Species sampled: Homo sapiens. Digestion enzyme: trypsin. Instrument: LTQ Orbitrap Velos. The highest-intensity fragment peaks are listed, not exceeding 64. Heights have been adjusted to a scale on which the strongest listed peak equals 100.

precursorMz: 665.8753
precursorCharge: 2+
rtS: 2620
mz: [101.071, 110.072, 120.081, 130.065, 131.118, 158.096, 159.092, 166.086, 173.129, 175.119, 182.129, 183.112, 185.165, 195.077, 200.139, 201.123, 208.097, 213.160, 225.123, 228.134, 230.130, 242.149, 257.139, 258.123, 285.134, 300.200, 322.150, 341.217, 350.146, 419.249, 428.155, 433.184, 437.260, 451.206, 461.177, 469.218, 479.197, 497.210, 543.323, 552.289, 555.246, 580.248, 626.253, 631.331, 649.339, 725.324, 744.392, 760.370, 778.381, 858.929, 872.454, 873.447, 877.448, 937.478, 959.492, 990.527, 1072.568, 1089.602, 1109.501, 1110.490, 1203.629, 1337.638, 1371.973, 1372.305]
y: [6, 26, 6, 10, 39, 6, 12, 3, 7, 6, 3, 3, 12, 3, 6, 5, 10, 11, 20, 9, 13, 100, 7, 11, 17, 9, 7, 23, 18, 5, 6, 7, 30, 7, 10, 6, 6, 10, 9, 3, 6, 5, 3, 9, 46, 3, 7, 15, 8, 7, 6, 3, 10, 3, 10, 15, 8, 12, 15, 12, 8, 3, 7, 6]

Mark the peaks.
300.200 = y2 +FK(+6.02), 437.260 = y3 +H, 552.289 = y4 +D, 649.339 = y5 +P, 778.381 = y6 +E, 877.448 = y7 +V, 990.527 = y8 +L, 1089.602 = y9 +V, 242.149 = b2 +IQ, 341.217 = b3 +V, 419.249 = y3-H2O, 631.331 = y5-H2O, 760.370 = y6-H2O, 1072.568 = y9-NH3, 225.123 = b2-NH3, 185.165 = VL-CO internal, 200.139 = QV-CO internal, 213.160 = VL internal, 228.134 = QV internal, 257.139 = HF-CO internal, 285.134 = HF internal, 350.146 = PDH internal, 497.210 = PDHF internal, 101.071 = imm. Q, 110.072 = imm. H, 120.081 = imm. F

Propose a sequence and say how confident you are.
1. IQVLVEPDHFK(+6.02), 0.99

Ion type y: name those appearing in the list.
y2, y3, y4, y5, y6, y7, y8 and y9.